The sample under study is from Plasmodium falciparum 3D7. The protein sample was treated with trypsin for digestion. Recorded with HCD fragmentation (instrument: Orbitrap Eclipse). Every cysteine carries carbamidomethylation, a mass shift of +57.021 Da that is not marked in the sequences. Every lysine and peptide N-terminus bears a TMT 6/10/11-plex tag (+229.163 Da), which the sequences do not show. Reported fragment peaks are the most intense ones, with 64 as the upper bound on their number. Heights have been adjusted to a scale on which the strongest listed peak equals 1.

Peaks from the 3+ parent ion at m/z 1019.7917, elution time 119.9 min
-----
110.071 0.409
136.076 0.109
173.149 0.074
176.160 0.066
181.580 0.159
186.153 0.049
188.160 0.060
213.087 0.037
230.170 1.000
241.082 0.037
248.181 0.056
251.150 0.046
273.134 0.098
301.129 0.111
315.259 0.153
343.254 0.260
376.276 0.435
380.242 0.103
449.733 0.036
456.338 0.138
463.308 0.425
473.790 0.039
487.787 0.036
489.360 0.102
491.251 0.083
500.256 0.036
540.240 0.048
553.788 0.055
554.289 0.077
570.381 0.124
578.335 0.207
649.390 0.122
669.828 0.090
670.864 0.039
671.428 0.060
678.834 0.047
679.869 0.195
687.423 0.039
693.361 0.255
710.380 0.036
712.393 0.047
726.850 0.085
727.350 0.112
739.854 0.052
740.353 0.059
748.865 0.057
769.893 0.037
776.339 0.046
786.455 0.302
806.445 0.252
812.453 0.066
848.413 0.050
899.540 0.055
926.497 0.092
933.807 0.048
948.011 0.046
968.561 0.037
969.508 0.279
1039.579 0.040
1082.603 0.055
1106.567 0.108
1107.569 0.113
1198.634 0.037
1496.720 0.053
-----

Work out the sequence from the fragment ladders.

The precursor m/z of 1019.7917 at charge 3+ translates to a neutral mass of 3056.353 Da.

Series: y; read from: C-terminus; start: water plus a proton (19.018):
y1 376.276: +357.258 = K(+229.16)
y2 463.308: +87.032 = S
y3 578.335: +115.027 = D
y4 693.361: +115.026 = D
y5 806.445: +113.084 = L/I
y6 969.508: +163.063 = Y
y7 1106.567: +137.059 = H
Whole peptide (MH+) minus the last y ion: 1950.79 = an unresolved gap

Take a proton (1.007) as the start and read the b series from the N-terminus:
b1 343.254: +342.247 = L/I with the terminal +229.16
b2 456.338: +113.084 = L/I
b3 570.381: +114.043 = N
b4 671.428: +101.047 = T
b5 786.455: +115.027 = D
b6 899.540: +113.085 = L/I

Across the two ladders, b 899.540 to the complement of y 1106.567: 1052.26 = an unresolved gap

Result: LLNTDL<gap 1052.26>HYLDDSK, incomplete where a mass is shown. Any L could be I.

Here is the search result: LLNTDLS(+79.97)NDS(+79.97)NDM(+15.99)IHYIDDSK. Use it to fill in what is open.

S(+79.97)NDS(+79.97)NDM(+15.99)I weighs 1052.256, for the gap of 1052.26.
Peptide mass: 3056.349 Da (calculated).

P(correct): 99%
Peak assignments:
376.28  y1
463.31  y2
578.34  y3
693.36  y4
806.45  y5
969.51  y6
1106.57  y7
553.79  y7++
343.25  b1
456.34  b2
570.38  b3
671.43  b4
786.46  b5
899.54  b6
968.56  b7-H3PO4
1082.60  b8-H3PO4
315.26  a1
251.15  int. IH
273.13  int. HY-CO
301.13  int. HY
110.07  Imm-H
136.08  Imm-Y
230.17  whole tag
1107.57  y7 13C